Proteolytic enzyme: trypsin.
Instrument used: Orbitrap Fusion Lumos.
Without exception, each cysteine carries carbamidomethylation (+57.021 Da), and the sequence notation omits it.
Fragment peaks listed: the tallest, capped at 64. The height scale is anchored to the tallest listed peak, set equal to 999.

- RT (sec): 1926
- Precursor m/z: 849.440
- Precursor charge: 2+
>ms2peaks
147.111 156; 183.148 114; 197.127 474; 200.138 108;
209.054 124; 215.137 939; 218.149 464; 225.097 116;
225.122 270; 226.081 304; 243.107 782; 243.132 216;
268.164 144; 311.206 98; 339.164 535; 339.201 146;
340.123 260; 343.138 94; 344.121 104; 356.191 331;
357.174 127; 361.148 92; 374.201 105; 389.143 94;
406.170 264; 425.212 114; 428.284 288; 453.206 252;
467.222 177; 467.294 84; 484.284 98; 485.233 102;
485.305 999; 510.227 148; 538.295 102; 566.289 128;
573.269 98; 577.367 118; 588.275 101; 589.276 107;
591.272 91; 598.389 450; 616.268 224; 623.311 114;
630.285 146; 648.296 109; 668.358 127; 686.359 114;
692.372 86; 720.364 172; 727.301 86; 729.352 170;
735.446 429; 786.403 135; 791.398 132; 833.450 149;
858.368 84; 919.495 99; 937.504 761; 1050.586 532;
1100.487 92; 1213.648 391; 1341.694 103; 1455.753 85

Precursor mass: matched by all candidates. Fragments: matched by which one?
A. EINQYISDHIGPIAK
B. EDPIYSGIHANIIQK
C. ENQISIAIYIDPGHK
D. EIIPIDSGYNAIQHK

A fits best. Per candidate, the matched b and y ions number 15 for A, 1 for B, 3 for C and 4 for D.

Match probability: 0.99
Peak identities: 147.11 = y1 | 200.14 = y2-H2O | 215.14 = a2 | 218.15 = y2 | 225.12 = b2-H2O | 243.11 = internal NQ | 243.13 = b2 | 268.16 = internal IGP | 339.16 = b3-H2O | 339.20 = internal GPIA | 340.12 = internal SDH | 356.19 = internal INQ | 357.17 = b3 | 406.17 = internal NQY | 428.28 = y4 | 453.21 = internal ISDH | 467.22 = b4-H2O | 485.23 = b4 | 485.31 = y5 | 598.39 = y6 | 630.29 = b5-H2O | 648.30 = b5 | 735.45 = y7 | 833.45 = y8-NH3 | 919.50 = y9-H2O | 937.50 = y9 | 1050.59 = y10 | 1100.49 = b9 | 1213.65 = y11 | 1455.75 = y13